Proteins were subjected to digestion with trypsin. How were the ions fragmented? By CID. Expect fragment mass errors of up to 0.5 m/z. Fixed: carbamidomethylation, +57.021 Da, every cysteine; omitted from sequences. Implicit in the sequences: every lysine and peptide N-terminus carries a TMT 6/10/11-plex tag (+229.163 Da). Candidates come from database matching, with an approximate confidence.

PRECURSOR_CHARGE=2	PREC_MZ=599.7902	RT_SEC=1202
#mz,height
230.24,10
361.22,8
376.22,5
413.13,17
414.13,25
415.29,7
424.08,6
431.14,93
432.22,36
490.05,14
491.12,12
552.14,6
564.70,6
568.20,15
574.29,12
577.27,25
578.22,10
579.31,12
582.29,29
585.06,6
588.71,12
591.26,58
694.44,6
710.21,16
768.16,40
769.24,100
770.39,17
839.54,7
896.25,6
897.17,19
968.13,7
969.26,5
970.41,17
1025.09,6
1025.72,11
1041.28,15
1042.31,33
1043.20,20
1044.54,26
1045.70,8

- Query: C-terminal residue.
  R = arginine.

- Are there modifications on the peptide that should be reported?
  Negative.

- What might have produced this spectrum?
  MEYDQAGR
Reliability: 95%
Lower-ranked matches: none

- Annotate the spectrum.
  y4 = 431.14, b1 = 361.22, b2 = 490.05, b4 = 768.16, b5 = 896.25, y4-H2O = 413.13, y4-NH3 = 414.13, y4-NH3 isotope = 415.29, y4 isotope = 432.22

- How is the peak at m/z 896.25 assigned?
  m/z 896.25 is due to b5, that is, the first 5 residues (MEYDQ), charge 1+.

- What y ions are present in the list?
  y4.

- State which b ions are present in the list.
  b1, b2, b4 and b5.

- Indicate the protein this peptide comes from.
  Teneurin-4 (TENM4, Q6N022, Homo sapiens), residues 1905 to 1912 (not unique: other genes encoding it, 1).